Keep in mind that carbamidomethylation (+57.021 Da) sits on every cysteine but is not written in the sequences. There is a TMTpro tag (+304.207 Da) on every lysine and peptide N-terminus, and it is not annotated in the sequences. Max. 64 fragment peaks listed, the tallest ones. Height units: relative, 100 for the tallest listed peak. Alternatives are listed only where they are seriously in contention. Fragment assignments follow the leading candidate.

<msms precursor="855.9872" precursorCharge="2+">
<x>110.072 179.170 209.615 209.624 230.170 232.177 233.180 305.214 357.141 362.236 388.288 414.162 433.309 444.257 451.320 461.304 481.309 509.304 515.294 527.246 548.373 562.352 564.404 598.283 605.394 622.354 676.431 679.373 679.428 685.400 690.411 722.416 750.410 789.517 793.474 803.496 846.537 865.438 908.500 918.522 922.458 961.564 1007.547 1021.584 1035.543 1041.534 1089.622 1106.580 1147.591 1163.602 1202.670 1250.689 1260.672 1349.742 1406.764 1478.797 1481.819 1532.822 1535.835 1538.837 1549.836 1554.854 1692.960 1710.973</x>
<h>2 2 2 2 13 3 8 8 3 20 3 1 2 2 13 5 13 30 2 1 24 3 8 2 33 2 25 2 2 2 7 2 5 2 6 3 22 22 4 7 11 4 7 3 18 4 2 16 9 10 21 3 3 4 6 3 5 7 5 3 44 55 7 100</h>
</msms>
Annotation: y1 +K (451.320), y2 +P (548.373), y3 +G (605.394), y4 +A (676.431), y5 +I (789.517), y6 +G (846.537), y7 +D (961.564), y9 +GA (1089.622), y10 +P(+15.99) (1202.670), y11 +F (1349.742), b1 +G (362.236), b2 +F (509.304), b3 +P(+15.99) (622.354), b4 +G (679.373), b5 +A (750.410), b6 +D (865.438), b7 +G (922.458), b8 +I (1035.543), b9 +A (1106.580), b10 +G (1163.602), y1-H2O (433.309), a2 (481.309), a5 (722.416), a8 (1007.547), parent (1710.973), int(P(+15.99)GAD) (357.141), int(P(+15.99)GADG) (414.162), int(P(+15.99)GADGI) (527.246), tag ion (305.214)
Top hit: GFP(+15.99)GADGIAGPK, fairly confident, 90%
Chemical formula: C65[13C]14H125N15[15N]4O22
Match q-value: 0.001
From protein: Collagen alpha-1(I) chain (COL1A1, A0A9F2KUT7)
Protein positions: 485-496
Species: Python bivittatus
Residues whose order the peaks leave open: none

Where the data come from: Derived from Python bivittatus. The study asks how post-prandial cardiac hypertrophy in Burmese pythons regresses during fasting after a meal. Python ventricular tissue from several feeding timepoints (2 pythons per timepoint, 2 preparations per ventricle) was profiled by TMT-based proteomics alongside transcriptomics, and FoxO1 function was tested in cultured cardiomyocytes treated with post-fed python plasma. The sample: material: heart ventricle tissue; mixed: pooled feeding timepoints (TMT multiplex). Digestion protease: trypsin. The experiment used Q Exactive HF-X as its mass spectrometer. The peak lists were processed by MaxQuant, which moves fragments of known charge to their 1+ m/z.